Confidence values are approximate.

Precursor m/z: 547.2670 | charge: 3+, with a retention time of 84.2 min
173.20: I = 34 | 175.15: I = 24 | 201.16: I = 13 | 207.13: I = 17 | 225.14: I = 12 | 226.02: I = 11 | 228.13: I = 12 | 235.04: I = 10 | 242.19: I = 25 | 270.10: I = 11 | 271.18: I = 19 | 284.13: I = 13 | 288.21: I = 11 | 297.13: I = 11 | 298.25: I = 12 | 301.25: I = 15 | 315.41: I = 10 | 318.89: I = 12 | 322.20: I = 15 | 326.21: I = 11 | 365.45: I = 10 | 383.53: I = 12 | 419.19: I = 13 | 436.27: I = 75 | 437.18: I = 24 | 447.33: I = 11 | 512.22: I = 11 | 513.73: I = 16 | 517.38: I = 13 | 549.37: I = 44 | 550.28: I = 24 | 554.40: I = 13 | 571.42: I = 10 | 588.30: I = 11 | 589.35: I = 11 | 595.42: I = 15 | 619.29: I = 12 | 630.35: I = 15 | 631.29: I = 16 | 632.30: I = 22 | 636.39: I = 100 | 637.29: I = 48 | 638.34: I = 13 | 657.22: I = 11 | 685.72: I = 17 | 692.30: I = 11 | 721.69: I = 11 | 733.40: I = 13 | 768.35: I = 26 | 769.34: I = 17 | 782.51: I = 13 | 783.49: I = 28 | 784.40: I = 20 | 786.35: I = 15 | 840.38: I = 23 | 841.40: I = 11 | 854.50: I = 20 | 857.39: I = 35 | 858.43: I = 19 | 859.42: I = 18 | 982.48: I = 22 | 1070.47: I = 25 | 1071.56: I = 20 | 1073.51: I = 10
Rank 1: (ac)-NLYHSEAFSINFR - very likely, 85%
Modified residues: acetylation on the N-terminus
Intensity explained: 48%
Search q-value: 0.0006
From protein: Alpha-1-antiproteinase (SERPINA1, P34955)
Location: 158-170
Taxon: Bos taurus
Order taken from the database: N1-L2, Y3-H4, S5-E6
Peak annotations:
175.15  y(1)
242.19  a(2)
270.10  b(2)
318.89  y(5) 2+
322.20  y(2)
436.27  y(3)
437.18  y(3) M+1
549.37  y(4)
636.39  y(5)
637.29  y(5) M+1
733.40  b(12) 2+ or y(12)-H2O 2+
768.35  b(6)-H2O
783.49  y(6)
786.35  b(6)
854.50  y(7)
857.39  b(7)
858.43  b(7) M+1
1070.47  y(9)
1071.56  y(9) M+1
1073.51  b(9)-H2O

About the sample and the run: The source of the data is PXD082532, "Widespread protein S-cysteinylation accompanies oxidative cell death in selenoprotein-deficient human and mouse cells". The study's record names Homo sapiens and Mus musculus. Sample conditions: extract: in-gel tryptic digest. The proteins were cleaved with trypsin. Acquisition: HCD on Orbitrap Fusion Lumos. MS2 resolution: low (0.5 m/z tolerance).